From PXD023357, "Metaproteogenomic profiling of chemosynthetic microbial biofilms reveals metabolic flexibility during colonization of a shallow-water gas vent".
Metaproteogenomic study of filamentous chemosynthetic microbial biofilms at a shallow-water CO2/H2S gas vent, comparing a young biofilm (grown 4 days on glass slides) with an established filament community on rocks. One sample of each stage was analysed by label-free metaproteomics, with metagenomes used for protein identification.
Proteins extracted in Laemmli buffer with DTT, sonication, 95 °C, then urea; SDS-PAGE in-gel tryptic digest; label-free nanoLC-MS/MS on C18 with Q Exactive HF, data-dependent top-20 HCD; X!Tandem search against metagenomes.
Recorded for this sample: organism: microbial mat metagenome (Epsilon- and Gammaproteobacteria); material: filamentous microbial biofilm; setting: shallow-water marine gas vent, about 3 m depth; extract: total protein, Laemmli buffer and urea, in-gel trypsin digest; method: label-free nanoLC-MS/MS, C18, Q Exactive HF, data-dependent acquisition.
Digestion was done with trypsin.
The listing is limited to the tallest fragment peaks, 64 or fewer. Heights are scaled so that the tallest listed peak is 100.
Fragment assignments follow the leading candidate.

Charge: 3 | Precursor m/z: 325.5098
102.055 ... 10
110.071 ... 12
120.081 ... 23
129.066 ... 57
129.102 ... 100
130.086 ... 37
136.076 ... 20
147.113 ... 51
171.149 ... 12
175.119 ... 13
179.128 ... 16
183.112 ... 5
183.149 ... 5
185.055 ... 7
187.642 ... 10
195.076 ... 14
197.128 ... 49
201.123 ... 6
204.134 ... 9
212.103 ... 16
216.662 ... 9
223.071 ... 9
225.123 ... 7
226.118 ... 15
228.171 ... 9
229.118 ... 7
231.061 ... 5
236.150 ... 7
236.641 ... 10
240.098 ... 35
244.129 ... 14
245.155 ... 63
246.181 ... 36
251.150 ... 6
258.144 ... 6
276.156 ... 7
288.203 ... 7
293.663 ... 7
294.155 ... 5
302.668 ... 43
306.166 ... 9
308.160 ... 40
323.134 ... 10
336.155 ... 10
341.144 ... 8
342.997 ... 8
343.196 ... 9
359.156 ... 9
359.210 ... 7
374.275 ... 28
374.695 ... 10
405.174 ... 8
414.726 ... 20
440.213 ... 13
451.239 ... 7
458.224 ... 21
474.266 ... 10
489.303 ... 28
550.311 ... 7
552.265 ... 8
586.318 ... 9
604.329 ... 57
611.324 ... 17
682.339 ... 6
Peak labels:
y1 +K 147.113
y2 +V 246.181
y3 +K 374.275
y3 2+ 187.642
y4 +D 489.303
y4 2+ 245.155
y5 +D 604.329
y5 2+ 302.668
y6 2+ +I 359.210
y1-H2O 129.102
y1-NH3 130.086
y2-H2O 228.171
y3-NH3 2+ 179.128
y4-H2O 2+ 236.150
y4-NH3 2+ 236.641
y5-H2O 586.318
y5-H2O 2+ 293.663
y5-NH3 2+ 294.155
y7-NH3 2+ 414.726
b2-H2O 240.098
a1 102.055
a3 343.196
internal ID-CO 201.123
internal ID 229.118
internal DD 231.061
internal DK 244.129
internal DDK 359.156
internal DDKV 458.224
Interpretation: EQIDDKVK
Posterior probability: 0.99
Modified residues: none; Intensity explained: 58%; Backbone bonds with an ion: 6 of 7; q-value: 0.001; Order not fixed by the main ion series: E1-Q2